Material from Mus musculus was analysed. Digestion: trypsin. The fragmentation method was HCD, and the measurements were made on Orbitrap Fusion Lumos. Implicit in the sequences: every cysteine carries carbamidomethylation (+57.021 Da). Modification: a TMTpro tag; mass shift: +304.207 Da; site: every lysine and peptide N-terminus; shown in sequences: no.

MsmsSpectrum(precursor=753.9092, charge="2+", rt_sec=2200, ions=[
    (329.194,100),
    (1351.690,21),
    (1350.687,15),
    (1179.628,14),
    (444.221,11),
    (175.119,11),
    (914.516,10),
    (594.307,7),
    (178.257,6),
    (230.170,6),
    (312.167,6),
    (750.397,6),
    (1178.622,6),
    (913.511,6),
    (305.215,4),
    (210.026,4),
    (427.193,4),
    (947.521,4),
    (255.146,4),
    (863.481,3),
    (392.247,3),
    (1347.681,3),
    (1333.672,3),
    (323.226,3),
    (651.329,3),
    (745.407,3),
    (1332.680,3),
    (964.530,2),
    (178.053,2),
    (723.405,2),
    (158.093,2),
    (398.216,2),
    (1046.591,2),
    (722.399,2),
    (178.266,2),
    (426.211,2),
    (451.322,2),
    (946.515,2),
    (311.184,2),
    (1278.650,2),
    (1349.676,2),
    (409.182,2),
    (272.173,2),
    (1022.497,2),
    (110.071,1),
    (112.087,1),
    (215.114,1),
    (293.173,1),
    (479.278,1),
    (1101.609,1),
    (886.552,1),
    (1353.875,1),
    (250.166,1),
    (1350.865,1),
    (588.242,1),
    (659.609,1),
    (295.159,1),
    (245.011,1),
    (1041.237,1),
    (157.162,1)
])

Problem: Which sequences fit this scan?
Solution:
1. SSDPRMLSGPR - 95%

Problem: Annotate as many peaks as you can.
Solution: [(175.119, "y1"), (272.173, "y2"), (329.194, "y3"), (913.511, "y8"), (392.247, "b1"), (479.278, "b2"), (594.307, "b3"), (1178.622, "b8"), (158.093, "y1-NH3"), (255.146, "y2-NH3"), (311.184, "y3-H2O"), (312.167, "y3-NH3"), (398.216, "y4-H2O"), (112.087, "imm R-NH3"), (305.215, "intact tag")]

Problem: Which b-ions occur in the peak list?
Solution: b1, b2, b3 and b8.